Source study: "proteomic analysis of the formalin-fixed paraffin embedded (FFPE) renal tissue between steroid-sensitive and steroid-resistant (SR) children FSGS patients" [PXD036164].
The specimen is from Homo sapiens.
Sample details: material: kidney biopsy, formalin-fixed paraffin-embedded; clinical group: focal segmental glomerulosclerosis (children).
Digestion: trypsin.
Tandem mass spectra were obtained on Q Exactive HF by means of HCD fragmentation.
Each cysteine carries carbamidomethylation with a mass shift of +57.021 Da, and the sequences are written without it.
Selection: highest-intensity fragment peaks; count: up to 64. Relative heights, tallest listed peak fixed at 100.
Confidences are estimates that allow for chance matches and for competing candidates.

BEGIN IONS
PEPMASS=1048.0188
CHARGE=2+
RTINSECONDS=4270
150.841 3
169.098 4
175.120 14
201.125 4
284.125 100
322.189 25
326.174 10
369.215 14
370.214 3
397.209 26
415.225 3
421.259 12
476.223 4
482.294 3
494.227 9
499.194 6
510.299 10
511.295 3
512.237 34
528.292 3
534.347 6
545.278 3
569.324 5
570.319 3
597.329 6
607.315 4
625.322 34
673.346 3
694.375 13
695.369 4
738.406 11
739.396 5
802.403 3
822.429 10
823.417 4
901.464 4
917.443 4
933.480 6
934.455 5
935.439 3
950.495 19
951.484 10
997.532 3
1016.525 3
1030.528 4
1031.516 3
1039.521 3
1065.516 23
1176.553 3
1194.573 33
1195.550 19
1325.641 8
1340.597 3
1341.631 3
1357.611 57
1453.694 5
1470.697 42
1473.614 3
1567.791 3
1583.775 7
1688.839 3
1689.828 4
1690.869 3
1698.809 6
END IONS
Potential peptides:
* [Formyl]-SLPADILYEDQQCLVFR	70%
Precursor neutral mass: 2094.023 Da
Annotated peaks: 169.098 is int. PA, 175.120 is y1, 201.125 is a2, 284.125 is int. PAD, 322.189 is y2, 326.174 is b3, 369.215 is a4, 397.209 is b4, 421.259 is y3, 494.227 is b5-H2O, 512.237 is b5, 534.347 is y4, 597.329 is a6, 607.315 is b6-H2O, 625.322 is b6, 694.375 is y5, 738.406 is b7, 822.429 is y6, 901.464 is b8, 950.495 is y7, 1030.528 is b9, 1065.516 is y8, 1176.553 is y9-H2O, 1194.573 is y9, 1340.597 is y10-NH3, 1357.611 is y10, 1453.694 is y11-NH3, 1470.697 is y11, 1583.775 is y12, 1698.809 is y13